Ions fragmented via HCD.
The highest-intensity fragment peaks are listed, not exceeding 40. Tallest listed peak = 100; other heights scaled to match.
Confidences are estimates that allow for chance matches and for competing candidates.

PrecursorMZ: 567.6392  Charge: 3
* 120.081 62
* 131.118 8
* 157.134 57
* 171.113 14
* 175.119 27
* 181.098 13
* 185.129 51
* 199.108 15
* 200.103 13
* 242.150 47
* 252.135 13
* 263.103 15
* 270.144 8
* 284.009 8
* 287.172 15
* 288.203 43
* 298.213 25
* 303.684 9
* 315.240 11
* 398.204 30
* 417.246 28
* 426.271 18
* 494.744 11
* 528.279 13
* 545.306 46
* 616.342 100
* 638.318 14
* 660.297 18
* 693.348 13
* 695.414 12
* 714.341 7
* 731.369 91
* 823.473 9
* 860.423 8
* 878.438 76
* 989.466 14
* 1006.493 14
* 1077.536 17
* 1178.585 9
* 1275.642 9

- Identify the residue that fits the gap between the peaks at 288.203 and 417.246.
  The spacing comes out at 129.043. That corresponds to glutamate (E), residue mass 129.043.

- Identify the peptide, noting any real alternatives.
  ALLQPTAQFDAQELR (very high, 99%)

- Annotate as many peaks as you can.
  120.081 is immonium F; 157.134 is a2; 171.113 is int PT-CO; 175.119 is y1; 181.098 is int PT-H2O; 185.129 is b2; 199.108 is int PT; 200.103 is int AQ; 242.150 is int LQ; 252.135 is int PTA-H2O; 263.103 is int FD; 270.144 is int PTA; 288.203 is y2; 298.213 is b3; 398.204 is int QPTA; 417.246 is y3; 426.271 is b4; 494.744 is y8-H2O++; 528.279 is y4-NH3; 545.306 is y4; 616.342 is y5; 638.318 is y11++; 660.297 is int PTAQFD; 693.348 is y12-H2O++; 695.414 is b7; 714.341 is y6-NH3; 731.369 is y6; 823.473 is b8; 860.423 is y7-H2O; 878.438 is y7; 989.466 is y8-NH3; 1006.493 is y8; 1077.536 is y9; 1178.585 is y10; 1275.642 is y11

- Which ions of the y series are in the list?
  y1, y2, y3, y4, y5, y6, y7, y8, y9, y10 and y11.

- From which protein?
  Annexin A9 (ANXA9, O76027), residues 109 to 123.